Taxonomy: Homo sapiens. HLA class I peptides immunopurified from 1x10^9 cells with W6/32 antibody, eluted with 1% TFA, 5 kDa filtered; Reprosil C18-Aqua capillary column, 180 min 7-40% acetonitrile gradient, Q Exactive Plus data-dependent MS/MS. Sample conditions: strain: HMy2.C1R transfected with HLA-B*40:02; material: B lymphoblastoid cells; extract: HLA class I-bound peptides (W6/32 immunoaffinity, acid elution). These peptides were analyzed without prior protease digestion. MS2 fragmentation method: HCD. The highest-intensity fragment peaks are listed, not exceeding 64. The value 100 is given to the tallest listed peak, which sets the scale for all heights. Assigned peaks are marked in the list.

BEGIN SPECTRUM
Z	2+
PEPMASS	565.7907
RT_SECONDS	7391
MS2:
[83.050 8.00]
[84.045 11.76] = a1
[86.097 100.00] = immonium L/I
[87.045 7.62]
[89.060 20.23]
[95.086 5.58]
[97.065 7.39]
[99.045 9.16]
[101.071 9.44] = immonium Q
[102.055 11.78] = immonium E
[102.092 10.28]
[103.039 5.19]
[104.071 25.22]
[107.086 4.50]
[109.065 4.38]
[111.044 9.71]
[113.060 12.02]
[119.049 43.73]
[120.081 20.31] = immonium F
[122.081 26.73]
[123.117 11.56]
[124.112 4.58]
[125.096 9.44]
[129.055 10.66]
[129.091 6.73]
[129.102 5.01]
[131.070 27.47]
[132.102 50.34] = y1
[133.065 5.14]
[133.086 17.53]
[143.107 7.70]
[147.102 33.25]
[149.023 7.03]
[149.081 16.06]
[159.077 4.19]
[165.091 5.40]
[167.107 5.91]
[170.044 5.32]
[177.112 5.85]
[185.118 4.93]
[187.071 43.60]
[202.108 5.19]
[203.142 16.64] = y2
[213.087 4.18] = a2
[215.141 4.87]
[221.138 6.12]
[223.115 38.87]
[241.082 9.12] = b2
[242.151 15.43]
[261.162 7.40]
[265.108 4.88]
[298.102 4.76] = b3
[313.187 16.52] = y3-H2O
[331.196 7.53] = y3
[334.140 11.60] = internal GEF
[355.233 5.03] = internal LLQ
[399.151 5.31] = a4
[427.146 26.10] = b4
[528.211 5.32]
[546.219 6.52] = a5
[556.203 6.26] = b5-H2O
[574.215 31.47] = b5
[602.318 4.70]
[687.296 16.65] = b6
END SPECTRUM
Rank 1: (-17.03)-QEGEFLLQAL (confidence 99%)
Theoretical neutral mass: 1129.5655 Da | Bonds covered: 8 of 9 | Precursor neutral mass: 1129.567 Da | Residues the ladder does not order: Q1-E2